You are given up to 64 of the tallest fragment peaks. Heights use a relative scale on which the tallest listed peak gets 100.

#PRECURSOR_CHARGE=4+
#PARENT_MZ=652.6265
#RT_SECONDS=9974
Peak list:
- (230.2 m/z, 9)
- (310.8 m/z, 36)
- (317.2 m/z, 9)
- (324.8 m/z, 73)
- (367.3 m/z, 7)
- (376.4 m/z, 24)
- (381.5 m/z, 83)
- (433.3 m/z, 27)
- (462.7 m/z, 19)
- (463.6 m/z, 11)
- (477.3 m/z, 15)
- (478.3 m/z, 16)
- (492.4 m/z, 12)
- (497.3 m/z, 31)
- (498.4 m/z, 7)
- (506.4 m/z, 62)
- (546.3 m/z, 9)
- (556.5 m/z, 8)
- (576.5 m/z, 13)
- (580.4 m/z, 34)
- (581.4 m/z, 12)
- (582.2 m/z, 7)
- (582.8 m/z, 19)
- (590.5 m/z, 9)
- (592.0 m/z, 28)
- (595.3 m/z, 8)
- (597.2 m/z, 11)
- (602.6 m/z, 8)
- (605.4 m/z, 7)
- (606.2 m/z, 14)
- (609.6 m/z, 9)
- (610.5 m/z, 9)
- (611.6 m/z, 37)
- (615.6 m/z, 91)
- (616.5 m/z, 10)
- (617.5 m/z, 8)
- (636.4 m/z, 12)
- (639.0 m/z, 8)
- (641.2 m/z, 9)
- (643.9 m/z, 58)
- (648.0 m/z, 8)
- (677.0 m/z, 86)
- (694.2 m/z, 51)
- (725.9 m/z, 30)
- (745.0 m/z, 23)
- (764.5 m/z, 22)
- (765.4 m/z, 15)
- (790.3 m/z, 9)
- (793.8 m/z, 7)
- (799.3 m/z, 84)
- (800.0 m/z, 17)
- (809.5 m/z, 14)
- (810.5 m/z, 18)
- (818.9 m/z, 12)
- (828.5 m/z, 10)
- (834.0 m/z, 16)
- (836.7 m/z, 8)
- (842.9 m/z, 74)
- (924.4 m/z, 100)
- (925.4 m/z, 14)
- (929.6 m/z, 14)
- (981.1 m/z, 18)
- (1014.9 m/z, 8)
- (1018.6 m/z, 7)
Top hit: (+229.16)-SPPHIYSPIPFLGHAIAFGK(+229.16)
Confidence: very strong
Modifications: a TMT 6/10/11-plex tag on the N-terminus and a TMT 6/10/11-plex tag on K20; Elemental formula: C121[13C]8H193N27[15N]2O28; Bond coverage: 11 of 19; Protein: Lanosterol 14-alpha demethylase (Cyp51a1, Q8K0C4); Order taken from the database: P2-H4, P8-I9, P10-L12, G13-A15, I16-A17
Ions assigned: 317.2 (b1), 324.8 (b4++), 376.4 (y1), 381.5 (b5++), 433.3 (y2), 462.7 (b6++), 506.4 (b7++), 580.4 (y3), 581.4 (y3 iso1), 611.6 (b9++), 615.6 (b15+++), 677.0 (b17+++), 694.2 (y11++), 764.5 (y5), 790.3 (b12++), 799.3 (y13++), 809.5 (b13-H2O++), 842.9 (y14++), 924.4 (y15++ or b6), 1014.9 (b17++)

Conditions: Sample: Mus musculus. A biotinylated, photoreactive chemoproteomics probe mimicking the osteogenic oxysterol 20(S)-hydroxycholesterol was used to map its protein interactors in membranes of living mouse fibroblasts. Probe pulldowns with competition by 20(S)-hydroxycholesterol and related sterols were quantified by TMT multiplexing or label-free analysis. Proteins were proteolysed with trypsin. Fragmentation method: CID. Expect fragment mass errors of up to 0.5 m/z.